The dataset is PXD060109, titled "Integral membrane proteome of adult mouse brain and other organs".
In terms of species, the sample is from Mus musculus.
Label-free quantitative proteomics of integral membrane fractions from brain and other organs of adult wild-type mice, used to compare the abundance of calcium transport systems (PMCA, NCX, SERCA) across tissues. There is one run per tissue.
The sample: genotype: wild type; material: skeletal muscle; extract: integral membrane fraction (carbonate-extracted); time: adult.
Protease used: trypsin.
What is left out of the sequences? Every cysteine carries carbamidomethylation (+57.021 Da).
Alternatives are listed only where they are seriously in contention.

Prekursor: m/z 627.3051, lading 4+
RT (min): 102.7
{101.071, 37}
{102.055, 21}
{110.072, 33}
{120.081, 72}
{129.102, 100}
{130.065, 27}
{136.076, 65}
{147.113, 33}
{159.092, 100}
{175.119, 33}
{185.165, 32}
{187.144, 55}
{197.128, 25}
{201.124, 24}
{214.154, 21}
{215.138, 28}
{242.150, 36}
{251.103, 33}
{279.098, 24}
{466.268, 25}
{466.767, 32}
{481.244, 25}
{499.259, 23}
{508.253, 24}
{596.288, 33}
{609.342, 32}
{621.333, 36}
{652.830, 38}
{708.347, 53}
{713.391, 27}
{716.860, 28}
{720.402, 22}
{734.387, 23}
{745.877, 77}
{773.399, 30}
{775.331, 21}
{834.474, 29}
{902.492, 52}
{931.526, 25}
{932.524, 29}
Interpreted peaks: 147.113 [y1 +K], 902.492 [y8], 596.288 [y10^2 +CE], 652.830 [y11^2 +I], 716.860 [y12^2 +Q], 773.399 [y13^2 +L], 775.331 [b8], 129.102 [y1-H2O], 708.347 [y12-NH3^2], 101.071 [immonium Q], 102.055 [immonium E], 159.092 [immonium W]
Proposed sequence: IGGSEEMAWLQICEPTEKDKGK (90%)
Chemical formula: C107H172N28O37S2; Mass error: +1.3 ppm; Intensity explained: 37%; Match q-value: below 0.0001; Species: Mus musculus; Neutral mass: 2505.191 Da; Residues whose order the peaks leave open: I1-A8, C13-E14, P15-G21